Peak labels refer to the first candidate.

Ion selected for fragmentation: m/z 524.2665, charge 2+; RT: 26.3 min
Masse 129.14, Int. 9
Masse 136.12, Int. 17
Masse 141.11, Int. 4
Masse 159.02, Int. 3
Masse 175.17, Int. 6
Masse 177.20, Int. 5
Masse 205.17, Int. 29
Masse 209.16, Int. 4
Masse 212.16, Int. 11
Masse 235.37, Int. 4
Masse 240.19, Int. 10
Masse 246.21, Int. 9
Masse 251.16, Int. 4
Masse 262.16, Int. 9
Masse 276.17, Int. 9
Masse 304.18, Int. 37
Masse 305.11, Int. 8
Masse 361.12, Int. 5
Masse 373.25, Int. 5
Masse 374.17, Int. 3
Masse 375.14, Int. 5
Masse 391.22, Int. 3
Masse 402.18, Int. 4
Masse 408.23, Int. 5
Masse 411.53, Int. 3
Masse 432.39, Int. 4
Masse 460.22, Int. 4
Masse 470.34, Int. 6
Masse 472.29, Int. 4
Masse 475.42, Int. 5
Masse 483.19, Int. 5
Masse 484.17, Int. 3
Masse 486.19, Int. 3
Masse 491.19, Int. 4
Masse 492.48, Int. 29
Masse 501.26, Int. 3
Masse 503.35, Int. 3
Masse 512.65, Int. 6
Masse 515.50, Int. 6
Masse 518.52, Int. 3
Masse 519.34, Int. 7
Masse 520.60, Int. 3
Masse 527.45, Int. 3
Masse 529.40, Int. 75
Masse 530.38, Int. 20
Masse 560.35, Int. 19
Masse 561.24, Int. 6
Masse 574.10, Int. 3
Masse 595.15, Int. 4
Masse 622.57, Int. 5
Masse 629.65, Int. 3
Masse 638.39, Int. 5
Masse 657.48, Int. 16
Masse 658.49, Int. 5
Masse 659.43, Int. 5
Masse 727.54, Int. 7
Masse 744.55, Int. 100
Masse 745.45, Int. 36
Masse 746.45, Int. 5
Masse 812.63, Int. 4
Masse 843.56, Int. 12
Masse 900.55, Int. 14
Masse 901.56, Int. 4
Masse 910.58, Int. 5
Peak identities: {"175.17": "y1 +R", "304.18": "y2 +E", "432.39": "y4 +GA", "529.40": "y5 +P", "657.48": "y6 +K", "276.17": "b2 +QF", "391.22": "b3 +D", "519.34": "b4 +K", "744.55": "b7 +PGA", "373.25": "b3-H2O", "501.26": "b4-H2O", "530.38": "y5 iso1", "658.49": "y6 iso1", "745.45": "b7 iso1"}
Leading candidate: QFDKPGAER
Confidence in the match: 0.99
Alternatives: nothing close
Modifications: none
Formula: C45H70N14O15
Calculated mass: 1046.5145 Da
Error: +3.8 ppm
Share of listed intensity explained: 49%
Cleavages seen: 6 of 8
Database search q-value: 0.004
Protein's organism: Homo sapiens
Specificity: one end was not made by the enzyme
Stretches of unproven order: Q1-F2, G6-A7

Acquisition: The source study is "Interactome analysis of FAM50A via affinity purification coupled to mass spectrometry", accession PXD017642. The sample analysed here came from Homo sapiens. The study asks which proteins interact with FAM50A, a protein with missense variants in an X-linked intellectual disability syndrome, to test a role in the spliceosome. Strep/FLAG-tagged FAM50A was affinity purified from HEK-293T cells and compared with control purifications from untagged parental cells, in two independent replicate experiments. Sample conditions: strain: HEK-293T/17; material: cells, whole-cell extract; extract: streptavidin affinity purification, on-bead tryptic digest. Cleaved with trypsin. Instrument = Orbitrap Fusion; fragmentation = HCD. Fragments were measured at unit resolution, so match them within 0.5 m/z.